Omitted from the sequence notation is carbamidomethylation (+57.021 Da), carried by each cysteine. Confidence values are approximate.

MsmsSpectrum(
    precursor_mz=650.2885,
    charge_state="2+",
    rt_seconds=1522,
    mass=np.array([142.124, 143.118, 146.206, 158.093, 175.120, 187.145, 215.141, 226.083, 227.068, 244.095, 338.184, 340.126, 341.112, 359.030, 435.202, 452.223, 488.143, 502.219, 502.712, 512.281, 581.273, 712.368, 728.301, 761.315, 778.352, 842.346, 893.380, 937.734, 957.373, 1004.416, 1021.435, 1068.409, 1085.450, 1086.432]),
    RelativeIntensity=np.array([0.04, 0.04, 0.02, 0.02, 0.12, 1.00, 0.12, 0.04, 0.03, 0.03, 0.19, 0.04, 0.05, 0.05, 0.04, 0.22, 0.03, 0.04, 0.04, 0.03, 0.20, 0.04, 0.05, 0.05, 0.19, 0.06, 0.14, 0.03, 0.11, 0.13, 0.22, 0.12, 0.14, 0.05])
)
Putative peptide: TIQDNM[+15.9949]ENYR
Certainty: confident, 99%
Competing matches: none in contention
Modifications: oxidation on M6; Matched intensity: 80%; Backbone bonds with an ion: 8 of 9; Residues whose order the peaks leave open: T1-I2
Marked peaks:
175.12,y1
338.18,y2
452.22,y3
581.27,y4
728.30,y5
842.35,y6
957.37,y7
1085.45,y8
215.14,b2
158.09,y1-17
435.20,y3-17
778.35,y6-64
893.38,y7-64
1021.44,y8-64
1068.41,y8-17
187.15,a2
244.10,int. QD

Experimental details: The origin of the sample is Homo sapiens. Fragmented by HCD.